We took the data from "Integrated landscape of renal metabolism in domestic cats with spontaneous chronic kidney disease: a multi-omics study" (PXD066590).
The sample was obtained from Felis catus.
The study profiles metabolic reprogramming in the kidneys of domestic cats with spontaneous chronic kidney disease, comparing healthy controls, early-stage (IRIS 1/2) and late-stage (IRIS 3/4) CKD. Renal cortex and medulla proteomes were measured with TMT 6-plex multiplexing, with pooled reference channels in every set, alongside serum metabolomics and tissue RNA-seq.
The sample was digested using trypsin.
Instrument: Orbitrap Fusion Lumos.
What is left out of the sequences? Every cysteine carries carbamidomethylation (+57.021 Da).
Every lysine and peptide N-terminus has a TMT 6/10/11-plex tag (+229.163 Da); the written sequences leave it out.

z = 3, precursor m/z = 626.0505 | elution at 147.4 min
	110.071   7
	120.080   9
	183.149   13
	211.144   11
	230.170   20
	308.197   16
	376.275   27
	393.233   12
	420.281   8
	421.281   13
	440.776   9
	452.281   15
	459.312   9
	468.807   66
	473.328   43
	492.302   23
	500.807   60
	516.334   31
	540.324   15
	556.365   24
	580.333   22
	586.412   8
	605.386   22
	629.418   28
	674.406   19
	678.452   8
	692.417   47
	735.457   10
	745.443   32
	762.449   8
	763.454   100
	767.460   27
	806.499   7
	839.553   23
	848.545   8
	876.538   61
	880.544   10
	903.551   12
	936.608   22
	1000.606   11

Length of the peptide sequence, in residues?
13 residues.

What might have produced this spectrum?
YVISAIPPILGM[Oxidation]K
Confidence: 0.99
Runners-up: none in contention

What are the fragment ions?
376.28 y1, 580.33 y3, 806.50 y5, 903.55 y6, 452.28 y6^2, 1000.61 y7, 500.81 y7^2, 393.23 b1, 492.30 b2, 605.39 b3, 692.42 b4, 763.45 b5, 876.54 b6, 459.31 y2-64, 516.33 y3-64, 629.42 y4-64, 839.55 y6-64, 420.28 y6-64^2, 936.61 y7-64, 468.81 y7-64^2, 674.41 b4-18, 745.44 b5-18, 735.46 a5, 848.55 a6, 183.15 internal-IP-28, 211.14 internal-IP, 308.20 internal-IPP, 421.28 internal-IPPI, 230.17 whole tag

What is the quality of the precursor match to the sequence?
Theoretical m/z = 626.0509, thus error = -0.7 ppm.

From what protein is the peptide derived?
Amine oxidase (MAOB, A0ABI7VS46), residues 261 to 273.